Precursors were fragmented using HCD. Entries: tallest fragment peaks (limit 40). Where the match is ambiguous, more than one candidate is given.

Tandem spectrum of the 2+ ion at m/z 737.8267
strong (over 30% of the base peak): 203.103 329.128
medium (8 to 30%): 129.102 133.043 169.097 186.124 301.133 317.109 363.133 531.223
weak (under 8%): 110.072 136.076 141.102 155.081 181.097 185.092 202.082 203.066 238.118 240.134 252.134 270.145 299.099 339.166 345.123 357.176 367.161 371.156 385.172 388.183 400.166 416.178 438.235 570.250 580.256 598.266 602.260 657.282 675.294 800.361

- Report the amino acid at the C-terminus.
  S, that is, serine.

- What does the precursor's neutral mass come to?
  Computed: 1473.639 Da. Method: (m/z − 1.00728) × 2.

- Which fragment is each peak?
  203.103 = y2, 363.133 = y3, 531.223 = y5, 602.260 = y6, 800.361 = y8, 203.066 = b2, 317.109 = b3, 416.178 = b4, 675.294 = b7, 185.092 = y2-H2O, 345.123 = y3-H2O, 299.099 = b3-H2O, 570.250 = b6-H2O, 657.282 = b7-H2O, 388.183 = a4, 141.102 = AP-CO internal, 169.097 = AP internal, 202.082 = SN internal, 240.134 = APA internal, 252.134 = PTA-H2O internal, 270.145 = PTA internal, 329.128 = PAC(cam) internal, 357.176 = TASP internal, 400.166 = APAC(cam) internal, 438.235 = PTAPA internal, 598.266 = PTAPAC(cam) internal, 133.043 = imm C(cam)

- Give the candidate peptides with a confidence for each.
    DSNVTASPTAPAC(cam)PS: confident

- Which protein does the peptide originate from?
  TNFAIP3-interacting protein 1 (TNIP1, Q15025), residues 93 to 107.

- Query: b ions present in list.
  b2, b3, b4 and b7.